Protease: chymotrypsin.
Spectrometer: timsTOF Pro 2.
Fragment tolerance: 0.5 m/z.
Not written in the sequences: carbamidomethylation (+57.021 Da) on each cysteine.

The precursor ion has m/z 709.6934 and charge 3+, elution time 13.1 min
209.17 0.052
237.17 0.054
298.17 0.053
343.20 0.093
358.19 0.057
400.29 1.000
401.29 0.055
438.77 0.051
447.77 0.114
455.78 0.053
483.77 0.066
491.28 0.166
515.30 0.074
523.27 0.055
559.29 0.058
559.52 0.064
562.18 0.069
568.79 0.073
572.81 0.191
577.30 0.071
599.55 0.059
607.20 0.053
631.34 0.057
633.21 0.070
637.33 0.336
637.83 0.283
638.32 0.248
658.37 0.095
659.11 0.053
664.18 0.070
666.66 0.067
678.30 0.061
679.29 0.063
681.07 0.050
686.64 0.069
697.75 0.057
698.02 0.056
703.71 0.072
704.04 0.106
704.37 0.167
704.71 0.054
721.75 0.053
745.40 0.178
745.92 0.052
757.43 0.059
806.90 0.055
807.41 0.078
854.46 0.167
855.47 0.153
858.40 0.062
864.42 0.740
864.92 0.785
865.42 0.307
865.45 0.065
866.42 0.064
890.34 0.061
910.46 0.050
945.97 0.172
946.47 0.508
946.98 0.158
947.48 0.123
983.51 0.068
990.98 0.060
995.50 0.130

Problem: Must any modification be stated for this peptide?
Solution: No, none.

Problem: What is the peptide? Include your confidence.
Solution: HVANTDKKSYEPLEDPGVK (prob. 0.99)

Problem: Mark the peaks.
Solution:
209.17	a(2)
237.17	b(2)
400.29	y(4)
401.29	y(4) M+1
447.77	b(8)^2
491.28	b(9)^2
515.30	y(5)
523.27	b(5)
572.81	b(10)^2
637.33	b(11)^2
658.37	y(18)-H2O^3 or y(18)-NH3^3
704.04	prec-H2O^3
745.40	y(13)^2
757.43	y(7)
806.90	b(14)^2
854.46	y(8)
864.42	b(15)^2
910.46	y(16)^2
946.47	y(17)^2
983.51	y(9)
990.98	b(18)^2
995.50	y(18)^2

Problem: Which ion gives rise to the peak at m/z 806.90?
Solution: Assignment for m/z 806.90: b(14)^2, i.e. the first 14 residues (HVANTDKKSYEPLE), charge 2+.

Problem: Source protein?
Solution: Transaldolase (TALDO1, P37837), residues 197 to 215.

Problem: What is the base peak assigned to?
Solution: m/z 400.29 is identified as y(4), representing the last 4 residues (PGVK), charge 1+.